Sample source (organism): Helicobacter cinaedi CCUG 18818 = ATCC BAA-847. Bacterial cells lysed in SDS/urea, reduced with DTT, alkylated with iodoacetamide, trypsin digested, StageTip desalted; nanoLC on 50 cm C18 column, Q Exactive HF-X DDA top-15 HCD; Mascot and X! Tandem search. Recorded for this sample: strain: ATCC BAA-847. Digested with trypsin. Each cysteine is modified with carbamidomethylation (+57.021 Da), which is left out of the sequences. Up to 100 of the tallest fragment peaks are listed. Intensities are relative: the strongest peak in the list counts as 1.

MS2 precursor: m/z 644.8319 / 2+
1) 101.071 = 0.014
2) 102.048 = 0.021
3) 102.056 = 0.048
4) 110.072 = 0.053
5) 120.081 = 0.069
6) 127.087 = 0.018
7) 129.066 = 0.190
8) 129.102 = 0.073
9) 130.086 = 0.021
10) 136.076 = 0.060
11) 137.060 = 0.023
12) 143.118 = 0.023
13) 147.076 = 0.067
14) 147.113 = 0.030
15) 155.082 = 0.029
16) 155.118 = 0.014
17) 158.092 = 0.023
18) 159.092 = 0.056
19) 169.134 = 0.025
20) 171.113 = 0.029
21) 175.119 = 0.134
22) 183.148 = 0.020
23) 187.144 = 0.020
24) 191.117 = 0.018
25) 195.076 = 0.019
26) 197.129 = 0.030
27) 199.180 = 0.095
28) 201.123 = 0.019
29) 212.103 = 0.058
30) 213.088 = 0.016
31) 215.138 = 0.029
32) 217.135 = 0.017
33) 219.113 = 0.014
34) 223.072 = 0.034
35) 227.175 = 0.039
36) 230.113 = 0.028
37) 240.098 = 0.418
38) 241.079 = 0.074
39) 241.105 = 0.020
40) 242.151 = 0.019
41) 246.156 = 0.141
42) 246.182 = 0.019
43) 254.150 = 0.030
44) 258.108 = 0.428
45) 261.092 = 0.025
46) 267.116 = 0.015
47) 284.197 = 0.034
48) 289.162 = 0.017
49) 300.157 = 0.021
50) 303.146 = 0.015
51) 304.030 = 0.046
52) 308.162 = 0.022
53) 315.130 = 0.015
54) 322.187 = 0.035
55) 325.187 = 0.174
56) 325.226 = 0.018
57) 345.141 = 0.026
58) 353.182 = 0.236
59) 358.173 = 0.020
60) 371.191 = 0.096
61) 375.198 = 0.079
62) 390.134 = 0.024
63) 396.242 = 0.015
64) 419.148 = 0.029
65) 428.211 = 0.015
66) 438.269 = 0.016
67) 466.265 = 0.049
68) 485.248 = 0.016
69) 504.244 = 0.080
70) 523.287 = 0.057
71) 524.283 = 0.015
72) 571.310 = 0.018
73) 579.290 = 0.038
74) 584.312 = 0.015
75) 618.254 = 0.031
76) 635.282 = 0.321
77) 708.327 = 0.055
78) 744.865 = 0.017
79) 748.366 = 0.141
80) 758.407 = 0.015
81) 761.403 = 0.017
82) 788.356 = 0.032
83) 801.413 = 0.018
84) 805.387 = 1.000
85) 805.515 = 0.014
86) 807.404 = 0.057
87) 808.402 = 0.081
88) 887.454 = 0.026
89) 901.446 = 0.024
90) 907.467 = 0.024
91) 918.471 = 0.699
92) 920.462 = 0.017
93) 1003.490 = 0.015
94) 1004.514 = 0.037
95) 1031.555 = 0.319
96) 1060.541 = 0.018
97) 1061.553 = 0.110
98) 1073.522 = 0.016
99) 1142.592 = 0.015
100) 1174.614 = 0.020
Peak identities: 175.119 (y1), 246.156 (y2), 375.198 (y3), 504.244 (y4), 635.282 (y5), 748.366 (y6), 805.387 (y7), 918.471 (y8), 1031.555 (y9), 258.108 (b2), 371.191 (b3), 158.092 (y1-NH3), 358.173 (y3-NH3), 618.254 (y5-NH3), 788.356 (y7-NH3), 901.446 (y8-NH3), 1142.592 (y10-NH3), 571.310 (y10-H2O²⁺), 240.098 (b2-H2O), 241.079 (b2-NH3), 353.182 (b3-H2O), 466.265 (b4-H2O), 523.287 (b5-H2O), 102.056 (a1), 230.113 (a2), 143.118 (internal LG-CO), 171.113 (internal LG), 199.180 (internal IL-CO), 227.175 (internal IL), 242.151 (internal QI), 261.092 (internal ME), 284.197 (internal ILG), 390.134 (internal MEE), 101.071 (imm. Q)
ID: EQILGIMEEAR - very high, 99%
Mods: none
Molecular formula: C54H93N15O19S
Mass error: -0.0 ppm
Intensity explained: 68%
Cleavages seen: 9 of 10
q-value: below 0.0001
Protein: Polyribonucleotide nucleotidyltransferase (pnp, A0AAI8MHJ3)
Location: 536-546
Neutral mass: 1287.649 Da
Order not fixed by the main ion series: E1-Q2